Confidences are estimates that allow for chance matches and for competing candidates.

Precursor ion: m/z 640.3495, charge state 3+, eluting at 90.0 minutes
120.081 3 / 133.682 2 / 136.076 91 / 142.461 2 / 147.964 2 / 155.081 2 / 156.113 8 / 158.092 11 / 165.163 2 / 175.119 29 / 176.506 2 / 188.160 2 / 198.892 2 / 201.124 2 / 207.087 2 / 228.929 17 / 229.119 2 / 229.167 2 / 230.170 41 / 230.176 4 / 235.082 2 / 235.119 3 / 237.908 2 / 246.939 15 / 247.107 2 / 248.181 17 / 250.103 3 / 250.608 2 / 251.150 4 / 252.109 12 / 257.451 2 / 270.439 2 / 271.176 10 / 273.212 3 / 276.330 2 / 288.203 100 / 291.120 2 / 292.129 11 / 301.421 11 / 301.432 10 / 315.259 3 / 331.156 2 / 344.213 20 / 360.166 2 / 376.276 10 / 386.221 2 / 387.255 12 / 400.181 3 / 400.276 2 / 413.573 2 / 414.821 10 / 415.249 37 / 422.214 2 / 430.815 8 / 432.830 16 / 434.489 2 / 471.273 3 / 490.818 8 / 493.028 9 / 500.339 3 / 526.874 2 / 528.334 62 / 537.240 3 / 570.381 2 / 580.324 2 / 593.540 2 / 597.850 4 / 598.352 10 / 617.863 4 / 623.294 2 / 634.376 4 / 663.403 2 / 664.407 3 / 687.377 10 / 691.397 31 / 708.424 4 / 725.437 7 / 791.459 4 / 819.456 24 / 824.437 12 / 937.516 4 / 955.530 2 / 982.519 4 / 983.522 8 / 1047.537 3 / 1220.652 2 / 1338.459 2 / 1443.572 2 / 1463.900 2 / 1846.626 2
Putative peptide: (tmt)-NALYQYLHNGLDLR [near certain, 99%]
Error: +0.1 ppm
Neutral mass: 1918.027 Da
Fragment matches: 288.203 y2; 136.076 imm Y; 528.334 b3; 230.170 whole tag; 415.249 b2; 691.397 b4; 175.119 y1; 819.456 b5; 344.213 b1; 252.109 int. HN; 387.255 a2; 824.437 y7; 158.092 y1-NH3; 292.129 int. YQ; 687.377 y6; 271.176 y2-NH3; 251.150 int. LH; 937.516 y8; 791.459 a5; 982.519 b6; 400.181 int. NGLD; 500.339 a3; 663.403 a4; 229.119 int. LD; 201.124 int. LD-CO; 422.214 int. LHNG

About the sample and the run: Sample origin: Mus musculus. The digestion used trypsin. Note that the data were acquired on Q Exactive HF with HCD fragmentation.